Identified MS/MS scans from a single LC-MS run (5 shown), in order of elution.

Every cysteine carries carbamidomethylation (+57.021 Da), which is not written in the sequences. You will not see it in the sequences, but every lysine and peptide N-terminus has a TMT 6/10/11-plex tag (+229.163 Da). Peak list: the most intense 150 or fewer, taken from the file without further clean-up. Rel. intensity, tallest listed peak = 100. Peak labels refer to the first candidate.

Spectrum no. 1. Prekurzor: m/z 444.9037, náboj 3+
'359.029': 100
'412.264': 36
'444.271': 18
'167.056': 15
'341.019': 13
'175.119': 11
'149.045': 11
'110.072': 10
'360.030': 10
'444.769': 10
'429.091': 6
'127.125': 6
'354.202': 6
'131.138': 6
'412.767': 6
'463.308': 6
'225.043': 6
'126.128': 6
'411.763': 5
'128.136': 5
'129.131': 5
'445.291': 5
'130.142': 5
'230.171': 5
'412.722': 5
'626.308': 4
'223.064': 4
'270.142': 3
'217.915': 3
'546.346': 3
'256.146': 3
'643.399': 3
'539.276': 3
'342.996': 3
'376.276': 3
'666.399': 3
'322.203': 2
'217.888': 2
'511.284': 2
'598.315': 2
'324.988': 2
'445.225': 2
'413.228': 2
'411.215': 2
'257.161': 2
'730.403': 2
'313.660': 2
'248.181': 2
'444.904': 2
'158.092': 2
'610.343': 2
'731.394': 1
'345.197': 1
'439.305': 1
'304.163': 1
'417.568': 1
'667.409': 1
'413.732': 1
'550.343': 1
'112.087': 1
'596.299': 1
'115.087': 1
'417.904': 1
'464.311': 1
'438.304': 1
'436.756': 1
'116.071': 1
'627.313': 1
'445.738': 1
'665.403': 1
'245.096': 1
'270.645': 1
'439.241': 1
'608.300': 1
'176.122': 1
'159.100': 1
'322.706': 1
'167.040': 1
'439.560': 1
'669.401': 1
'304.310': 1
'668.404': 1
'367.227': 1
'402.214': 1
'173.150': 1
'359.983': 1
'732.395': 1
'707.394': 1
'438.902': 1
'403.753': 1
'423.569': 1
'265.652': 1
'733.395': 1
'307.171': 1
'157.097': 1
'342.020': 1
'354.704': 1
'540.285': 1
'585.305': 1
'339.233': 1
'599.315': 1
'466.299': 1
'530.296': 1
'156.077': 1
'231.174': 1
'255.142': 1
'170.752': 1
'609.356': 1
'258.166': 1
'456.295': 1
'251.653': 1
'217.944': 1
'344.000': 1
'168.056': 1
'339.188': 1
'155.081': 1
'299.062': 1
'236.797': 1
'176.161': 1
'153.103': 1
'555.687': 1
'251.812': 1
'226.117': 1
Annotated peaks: 376.276: y1 +K; 463.308: y2 +S; 610.343: y3 +M[+15.9949]; 707.394: y4 +P; 354.202: y4 2+; 345.197: b1 +D; 402.214: b2 +G; 539.276: b3 +H; 270.142: b3 2+; 626.308: b4 +S; 313.660: b4 2+; 546.346: y3-CH4SO; 643.399: y4-CH4SO; 322.203: y4-CH4SO 2+; 608.300: b4-H2O; 511.284: a3; 598.315: a4; 423.569: precursor-CH4SO 3+; 438.902: precursor-H2O 3+; 444.904: precursor 3+; 110.072: imm H; 230.171: cleaved tag; 126.128: reporter ion; 127.125: reporter ion; 128.136: reporter ion; 129.131: reporter ion; 130.142: reporter ion; 131.138: reporter ion; 231.174: cleaved tag isotope; 270.645: b3 2+ isotope; 322.706: y4-CH4SO 2+ isotope; 354.704: y4 2+ isotope; 439.241: precursor-H2O 3+ isotope; 464.311: y2 isotope; 599.315: a4 isotope; 627.313: b4 isotope
Top hit: DGHSPM[+15.9949]SK
Confidence in the match: 0.90
Mods: oxidation on M6
Chemical formula: C50[13C]8H95N13[15N]2O18S
Bond coverage: 7 of 7
Residues whose order the peaks leave open: none

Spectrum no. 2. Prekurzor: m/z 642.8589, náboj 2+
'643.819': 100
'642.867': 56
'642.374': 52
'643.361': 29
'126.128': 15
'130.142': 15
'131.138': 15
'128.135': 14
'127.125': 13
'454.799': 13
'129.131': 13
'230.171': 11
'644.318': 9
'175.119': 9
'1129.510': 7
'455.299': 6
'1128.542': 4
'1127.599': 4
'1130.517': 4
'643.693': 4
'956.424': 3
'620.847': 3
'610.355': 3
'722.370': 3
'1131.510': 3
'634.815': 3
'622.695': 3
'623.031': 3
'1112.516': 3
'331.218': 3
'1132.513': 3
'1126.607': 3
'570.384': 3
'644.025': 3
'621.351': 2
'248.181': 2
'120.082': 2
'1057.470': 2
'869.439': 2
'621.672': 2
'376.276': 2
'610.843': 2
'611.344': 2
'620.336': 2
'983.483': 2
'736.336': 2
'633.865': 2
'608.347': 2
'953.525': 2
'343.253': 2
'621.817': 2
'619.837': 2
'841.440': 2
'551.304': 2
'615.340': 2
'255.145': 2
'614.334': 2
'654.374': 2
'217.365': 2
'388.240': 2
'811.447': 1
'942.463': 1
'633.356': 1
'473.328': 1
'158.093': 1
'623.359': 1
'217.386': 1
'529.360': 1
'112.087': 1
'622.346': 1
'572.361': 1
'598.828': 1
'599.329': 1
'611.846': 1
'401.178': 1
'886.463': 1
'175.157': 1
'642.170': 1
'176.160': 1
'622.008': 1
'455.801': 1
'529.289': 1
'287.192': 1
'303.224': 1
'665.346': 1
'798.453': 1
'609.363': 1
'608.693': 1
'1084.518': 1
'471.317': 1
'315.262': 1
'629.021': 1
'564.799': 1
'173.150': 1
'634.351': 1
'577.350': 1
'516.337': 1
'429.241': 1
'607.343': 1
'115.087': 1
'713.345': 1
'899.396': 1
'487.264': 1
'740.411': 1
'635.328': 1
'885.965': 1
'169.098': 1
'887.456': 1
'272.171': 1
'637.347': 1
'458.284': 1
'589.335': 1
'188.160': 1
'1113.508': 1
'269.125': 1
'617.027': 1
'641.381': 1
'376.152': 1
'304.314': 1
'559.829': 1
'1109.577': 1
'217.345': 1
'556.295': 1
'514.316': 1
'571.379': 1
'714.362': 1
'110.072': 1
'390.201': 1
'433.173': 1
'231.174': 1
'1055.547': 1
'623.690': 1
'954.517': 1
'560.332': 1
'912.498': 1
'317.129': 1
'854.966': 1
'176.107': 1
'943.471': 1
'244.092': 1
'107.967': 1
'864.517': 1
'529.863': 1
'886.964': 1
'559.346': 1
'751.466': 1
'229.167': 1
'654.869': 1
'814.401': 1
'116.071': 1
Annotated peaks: 175.119: y1 +R; 272.171: y2 +P; 487.264: y4 +NT; 814.401: y7 +TPE; 942.463: y8 +Q; 343.253: b1 +I; 471.317: b2 +Q; 572.361: b3 +T; 798.453: b5 +PE; 912.498: b6 +N; 158.093: y1-NH3; 255.145: y2-NH3; 315.262: a1; 634.351: precursor-NH3 2+; 112.087: imm R-NH3; 230.171: cleaved tag; 126.128: reporter ion; 127.125: reporter ion; 128.135: reporter ion; 129.131: reporter ion; 130.142: reporter ion; 131.138: reporter ion; 231.174: cleaved tag isotope; 943.471: y8 isotope
Top hit: IQTPENTPR
Confidence in the match: 0.90
Mods: only the fixed ones
Chemical formula: C52[13C]4H94N15[15N]O18
Bond coverage: 7 of 8
Residues whose order the peaks leave open: P4-E5
Probable second peptide in the scan: TGYGGGFNER, 2+, precursor 643.82. Ions: 388.240: b2; 551.304: b3; 665.346: b5; 722.370: b6; 736.336: y7; 869.439: b7; 899.396: y8; 956.424: y9; 983.483: b8; 1112.516: b9

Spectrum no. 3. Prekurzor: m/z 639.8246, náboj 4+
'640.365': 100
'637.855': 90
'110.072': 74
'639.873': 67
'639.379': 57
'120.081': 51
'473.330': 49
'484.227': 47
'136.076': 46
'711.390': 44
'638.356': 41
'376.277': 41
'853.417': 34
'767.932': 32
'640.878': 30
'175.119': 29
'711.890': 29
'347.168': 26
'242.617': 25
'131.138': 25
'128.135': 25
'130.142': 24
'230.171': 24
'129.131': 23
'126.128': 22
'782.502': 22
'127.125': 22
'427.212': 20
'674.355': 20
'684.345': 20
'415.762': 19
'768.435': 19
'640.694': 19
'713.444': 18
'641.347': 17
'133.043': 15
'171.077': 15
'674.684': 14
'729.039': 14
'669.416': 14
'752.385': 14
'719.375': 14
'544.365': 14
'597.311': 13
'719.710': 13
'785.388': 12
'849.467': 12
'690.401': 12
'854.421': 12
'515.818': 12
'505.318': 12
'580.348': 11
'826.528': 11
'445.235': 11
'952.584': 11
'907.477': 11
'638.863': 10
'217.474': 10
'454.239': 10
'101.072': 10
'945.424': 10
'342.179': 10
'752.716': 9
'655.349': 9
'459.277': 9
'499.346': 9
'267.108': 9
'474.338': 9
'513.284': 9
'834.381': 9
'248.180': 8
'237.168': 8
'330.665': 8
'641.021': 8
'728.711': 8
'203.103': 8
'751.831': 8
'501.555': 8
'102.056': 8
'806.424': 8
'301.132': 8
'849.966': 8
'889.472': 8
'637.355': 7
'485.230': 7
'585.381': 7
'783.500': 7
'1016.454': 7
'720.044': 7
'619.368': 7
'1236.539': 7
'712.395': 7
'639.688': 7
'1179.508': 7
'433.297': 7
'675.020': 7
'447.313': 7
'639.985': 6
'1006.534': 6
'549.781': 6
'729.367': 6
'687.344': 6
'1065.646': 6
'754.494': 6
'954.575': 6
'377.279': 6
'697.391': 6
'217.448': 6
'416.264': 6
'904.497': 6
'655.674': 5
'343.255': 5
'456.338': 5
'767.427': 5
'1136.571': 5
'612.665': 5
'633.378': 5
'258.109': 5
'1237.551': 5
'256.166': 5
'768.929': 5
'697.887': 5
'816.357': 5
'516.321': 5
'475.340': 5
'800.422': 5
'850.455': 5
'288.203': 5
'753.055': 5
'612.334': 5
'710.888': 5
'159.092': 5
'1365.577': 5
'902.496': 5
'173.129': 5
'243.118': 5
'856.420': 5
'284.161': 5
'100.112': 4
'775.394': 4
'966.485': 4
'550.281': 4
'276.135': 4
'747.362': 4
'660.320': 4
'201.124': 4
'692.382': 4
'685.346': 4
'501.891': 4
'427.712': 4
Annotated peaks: 376.277: y1 +K; 473.330: y2 +P; 237.168: y2 2+; 544.365: y3 +A; 513.284: b3 +APD; 660.320: b4 +M[+15.9949]; 747.362: b5 +S; 834.381: b6 +S; 1179.508: b9 +SEE; 101.072: imm Q; 102.056: imm E; 120.081: imm F; 230.171: cleaved tag; 126.128: reporter ion; 127.125: reporter ion; 128.135: reporter ion; 129.131: reporter ion; 130.142: reporter ion; 131.138: reporter ion; 377.279: y1 isotope
Top hit: APDM[+15.9949]SSSEEFPSFGAQVAPK
Confidence in the match: 0.90
Mods: oxidation on M4
Chemical formula: C107[13C]8H176N24[15N]2O37S
Bond coverage: 8 of 19
Residues whose order the peaks leave open: A1-D3, S7-E9, F10-V17

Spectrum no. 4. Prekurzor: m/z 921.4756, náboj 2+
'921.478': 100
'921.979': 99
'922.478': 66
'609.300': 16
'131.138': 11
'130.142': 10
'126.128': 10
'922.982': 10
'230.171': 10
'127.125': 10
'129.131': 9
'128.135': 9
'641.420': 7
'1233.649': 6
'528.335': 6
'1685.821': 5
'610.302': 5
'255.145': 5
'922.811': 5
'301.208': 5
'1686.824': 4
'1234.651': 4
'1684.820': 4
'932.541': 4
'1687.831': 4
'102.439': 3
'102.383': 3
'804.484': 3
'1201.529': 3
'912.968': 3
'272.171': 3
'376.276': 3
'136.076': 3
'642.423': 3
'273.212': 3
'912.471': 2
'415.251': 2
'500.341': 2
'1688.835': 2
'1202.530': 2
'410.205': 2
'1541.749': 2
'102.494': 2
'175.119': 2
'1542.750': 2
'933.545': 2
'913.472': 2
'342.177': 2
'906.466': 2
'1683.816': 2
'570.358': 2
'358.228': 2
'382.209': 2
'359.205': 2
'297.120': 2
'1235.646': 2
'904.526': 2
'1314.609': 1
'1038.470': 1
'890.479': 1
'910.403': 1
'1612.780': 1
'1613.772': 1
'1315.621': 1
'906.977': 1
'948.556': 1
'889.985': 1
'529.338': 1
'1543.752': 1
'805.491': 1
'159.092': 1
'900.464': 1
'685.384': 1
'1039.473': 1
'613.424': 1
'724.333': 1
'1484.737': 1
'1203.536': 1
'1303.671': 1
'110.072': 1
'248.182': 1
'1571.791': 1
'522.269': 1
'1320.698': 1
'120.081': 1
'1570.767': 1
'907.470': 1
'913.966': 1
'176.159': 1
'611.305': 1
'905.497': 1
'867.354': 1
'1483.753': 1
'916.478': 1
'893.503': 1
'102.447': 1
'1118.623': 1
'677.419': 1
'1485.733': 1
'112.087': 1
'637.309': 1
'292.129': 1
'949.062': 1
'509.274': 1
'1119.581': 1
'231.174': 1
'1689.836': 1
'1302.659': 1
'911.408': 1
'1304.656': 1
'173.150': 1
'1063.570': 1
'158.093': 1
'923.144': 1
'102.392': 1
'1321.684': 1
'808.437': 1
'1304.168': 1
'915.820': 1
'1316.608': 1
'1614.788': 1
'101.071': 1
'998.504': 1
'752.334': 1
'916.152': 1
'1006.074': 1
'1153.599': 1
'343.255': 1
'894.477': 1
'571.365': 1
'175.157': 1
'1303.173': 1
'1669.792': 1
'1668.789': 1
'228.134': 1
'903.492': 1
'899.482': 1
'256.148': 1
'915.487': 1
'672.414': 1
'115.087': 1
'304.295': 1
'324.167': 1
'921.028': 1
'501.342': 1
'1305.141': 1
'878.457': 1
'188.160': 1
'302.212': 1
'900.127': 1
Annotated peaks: 175.119: y1 +R; 272.171: y2 +P; 359.205: y3 +S; 522.269: y4 +Y; 609.300: y5 +S; 724.333: y6 +D; 910.403: y7 +W; 1038.470: y8 +Q; 1201.529: y9 +Y; 1314.609: y10 +I; 1541.749: y13 +GGL; 301.208: b1 +A; 358.228: b2 +G; 415.251: b3 +G; 528.335: b4 +L; 641.420: b5 +I; 804.484: b6 +Y; 932.541: b7 +Q; 1118.623: b8 +W; 1233.649: b9 +D; 1483.753: b11 +SY; 1570.767: b12 +S; 158.093: y1-NH3; 255.145: y2-NH3; 342.177: y3-NH3; 1302.659: b10-H2O; 273.212: a1; 500.341: a4; 613.424: a5; 912.471: precursor-H2O 2+; 912.968: precursor-NH3 2+; 921.478: precursor 2+; 228.134: internal-GGL; 292.129: internal-YQ; 101.071: imm Q; 112.087: imm R-NH3; 136.076: imm Y; 159.092: imm W; 230.171: cleaved tag; 126.128: reporter ion; 127.125: reporter ion; 128.135: reporter ion; 129.131: reporter ion; 130.142: reporter ion; 131.138: reporter ion; 231.174: cleaved tag isotope; 256.148: y2-NH3 isotope; 302.212: b1 isotope; 501.342: a4 isotope; 529.338: b4 isotope; 610.302: y5 isotope; 611.305: y5 2nd isotope; 642.423: b5 isotope; 805.491: b6 isotope; 911.408: y7 isotope; 913.472: precursor-NH3 2+ isotope; 913.966: precursor-NH3 2+ 2nd isotope; 921.979: precursor 2+ isotope; 922.478: precursor 2+ 2nd isotope; 922.982: precursor 2+ 3rd isotope; 933.545: b7 isotope; 1039.473: y8 isotope; 1202.530: y9 isotope; 1203.536: y9 2nd isotope; 1234.651: b9 isotope; 1235.646: b9 2nd isotope; 1303.671: b10-H2O isotope; 1315.621: y10 isotope; 1542.750: y13 isotope; 1543.752: y13 2nd isotope
Top hit: AGGLIYQWDSYSPR
Confidence in the match: 0.99
Mods: only the fixed ones
Chemical formula: C82[13C]4H125N20[15N]O24
Bond coverage: 13 of 13
Residues whose order the peaks leave open: none

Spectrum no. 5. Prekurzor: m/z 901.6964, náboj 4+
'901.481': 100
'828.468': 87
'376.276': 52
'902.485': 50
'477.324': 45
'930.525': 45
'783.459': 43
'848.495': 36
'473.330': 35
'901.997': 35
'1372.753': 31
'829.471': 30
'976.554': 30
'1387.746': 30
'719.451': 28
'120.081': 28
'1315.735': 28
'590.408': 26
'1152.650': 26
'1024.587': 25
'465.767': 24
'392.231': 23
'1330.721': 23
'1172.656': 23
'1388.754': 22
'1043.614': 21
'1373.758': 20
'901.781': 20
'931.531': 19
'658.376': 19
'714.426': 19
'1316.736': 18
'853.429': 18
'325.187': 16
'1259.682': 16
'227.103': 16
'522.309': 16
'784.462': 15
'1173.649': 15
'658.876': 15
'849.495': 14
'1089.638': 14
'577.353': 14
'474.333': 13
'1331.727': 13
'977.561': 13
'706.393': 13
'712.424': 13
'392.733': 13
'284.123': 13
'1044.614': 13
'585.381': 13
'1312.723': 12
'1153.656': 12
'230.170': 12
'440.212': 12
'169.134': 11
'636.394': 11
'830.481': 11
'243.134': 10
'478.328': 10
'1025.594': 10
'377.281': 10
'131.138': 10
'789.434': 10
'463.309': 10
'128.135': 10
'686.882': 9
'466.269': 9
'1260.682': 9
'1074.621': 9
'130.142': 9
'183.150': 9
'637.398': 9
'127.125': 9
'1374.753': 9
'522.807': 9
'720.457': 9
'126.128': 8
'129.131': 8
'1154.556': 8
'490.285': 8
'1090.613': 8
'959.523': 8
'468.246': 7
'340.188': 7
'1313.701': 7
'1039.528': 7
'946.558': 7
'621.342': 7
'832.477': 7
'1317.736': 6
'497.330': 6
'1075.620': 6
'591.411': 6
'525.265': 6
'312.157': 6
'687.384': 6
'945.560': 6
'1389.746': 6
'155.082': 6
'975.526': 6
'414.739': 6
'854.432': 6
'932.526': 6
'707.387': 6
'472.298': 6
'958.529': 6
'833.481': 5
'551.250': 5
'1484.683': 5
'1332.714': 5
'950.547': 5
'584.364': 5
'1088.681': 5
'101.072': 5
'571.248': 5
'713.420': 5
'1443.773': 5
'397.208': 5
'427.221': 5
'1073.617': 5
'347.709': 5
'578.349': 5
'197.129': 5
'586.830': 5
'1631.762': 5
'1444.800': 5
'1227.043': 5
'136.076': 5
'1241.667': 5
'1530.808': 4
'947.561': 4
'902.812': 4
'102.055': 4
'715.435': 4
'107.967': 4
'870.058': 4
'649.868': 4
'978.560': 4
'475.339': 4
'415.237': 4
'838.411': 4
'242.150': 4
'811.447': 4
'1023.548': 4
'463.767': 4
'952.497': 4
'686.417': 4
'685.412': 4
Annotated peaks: 376.276: y1 +K; 463.309: y2 +S; 577.353: y3 +N; 706.393: y4 +E; 853.429: y5 +M[+15.9949]; 427.221: y5 2+; 952.497: y6 +V; 1039.528: y7 +S; 1154.556: y8 +D; 1484.683: y11 +GCL; 1631.762: y12 +F; 472.298: b2 +EL; 585.381: b3 +L; 714.426: b4 +E; 828.468: b5 +N; 1024.587: b7 +PV; 1152.650: b8 +Q; 789.434: y5-CH4SO; 975.526: y7-CH4SO; 811.447: b5-NH3; 325.187: internal-PVQ; 440.212: internal-ENPV; 101.072: imm Q; 102.055: imm E; 120.081: imm F; 136.076: imm Y; 230.170: cleaved tag; 126.128: reporter ion; 127.125: reporter ion; 128.135: reporter ion; 129.131: reporter ion; 130.142: reporter ion; 131.138: reporter ion; 377.281: y1 isotope; 715.435: b4 isotope; 829.471: b5 isotope; 830.481: b5 2nd isotope; 854.432: y5 isotope; 1025.594: b7 isotope; 1153.656: b8 isotope
Top hit: ELLENPVQPINDMSYFGCLDSVM[+15.9949]ENSK
Confidence in the match: 0.99
Mods: oxidation on M23
Chemical formula: C150[13C]8H249N35[15N]2O52S3
Bond coverage: 16 of 26
Residues whose order the peaks leave open: E1-L2, P6-V7, P9-Y15, G17-L19
Probable second peptide in the scan: GPLSQAFLESAGPELQEELTK, 3+, precursor 901.50. Ions: 477.324: y2; 497.330: b3; 584.364: b4; 590.408: y3; 712.424: b5; 719.451: y4; 783.459: b6; 848.495: y5; 930.525: b7; 976.554: y6; 1043.614: b8; 1089.638: y7; 1172.656: b9; 1259.682: b10; 1315.735: y9; 1330.721: b11; 1372.753: y10; 1387.746: b12

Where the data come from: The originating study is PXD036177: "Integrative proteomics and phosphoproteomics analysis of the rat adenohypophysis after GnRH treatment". The analysed material came from Rattus norvegicus. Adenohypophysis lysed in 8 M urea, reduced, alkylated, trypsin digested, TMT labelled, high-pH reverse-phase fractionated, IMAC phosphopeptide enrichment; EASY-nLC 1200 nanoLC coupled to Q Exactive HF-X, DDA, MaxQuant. Conditions of this sample: material: adenohypophysis; multiplexed conditions: negative control and GnRH (gonadorelin) treated. The enzyme used for digestion was trypsin. Dissociation method: HCD.